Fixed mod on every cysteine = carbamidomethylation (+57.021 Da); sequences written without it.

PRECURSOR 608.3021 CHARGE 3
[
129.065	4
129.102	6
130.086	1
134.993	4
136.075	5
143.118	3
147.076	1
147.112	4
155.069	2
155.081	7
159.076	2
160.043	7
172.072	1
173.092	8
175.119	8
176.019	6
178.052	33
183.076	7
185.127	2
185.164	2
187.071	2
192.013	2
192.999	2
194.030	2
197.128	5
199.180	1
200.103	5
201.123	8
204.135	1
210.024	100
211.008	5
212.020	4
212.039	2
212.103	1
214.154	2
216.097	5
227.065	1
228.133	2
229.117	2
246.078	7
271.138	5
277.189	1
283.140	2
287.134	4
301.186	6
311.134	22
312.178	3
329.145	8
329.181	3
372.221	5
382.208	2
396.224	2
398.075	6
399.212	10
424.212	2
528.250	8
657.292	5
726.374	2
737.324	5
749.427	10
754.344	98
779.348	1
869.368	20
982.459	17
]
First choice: EAQIATGGIIDPEESHR
Confidence in the match: 99%
Molecular formula: C76H123N23O29
Monoisotopic mass: 1821.8857 Da
Precursor mass error: -0.7 ppm
Share of listed intensity explained: 49%
Cleavages seen: 9 of 16
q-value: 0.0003
From protein: Plectin (PLEC, Q15149)
Organism: Homo sapiens
Precursor neutral mass: 1821.884 Da
Termini: one end was not made by the enzyme
Order not shown by the fragments: E1-Q3, I4-I9
Fragment ions: y6 754.34, b3-H2O 311.13, y7 869.37, y8 982.46, y3 399.21, y4 528.25, b3 329.15, y1 175.12, int ID-CO 201.12, a2 173.09, b2-H2O 183.08, int AQ 200.10, y6-NH3 737.32, int TGG 216.10, y5 657.29, int ATGG 287.13, int TGGI 329.18, y2 312.18, b4-H2O 424.21, int ID 229.12, int GGI 228.13, int IA 185.13, int TG 159.08

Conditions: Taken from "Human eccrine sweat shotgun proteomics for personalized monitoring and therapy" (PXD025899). Sample species: Homo sapiens. Experimental condition: material: eccrine sweat; clinical group: healthy. Digestion protease: trypsin. The data come from Q Exactive Plus. Fragments with a clear isotope pattern were recalculated as singly charged ions.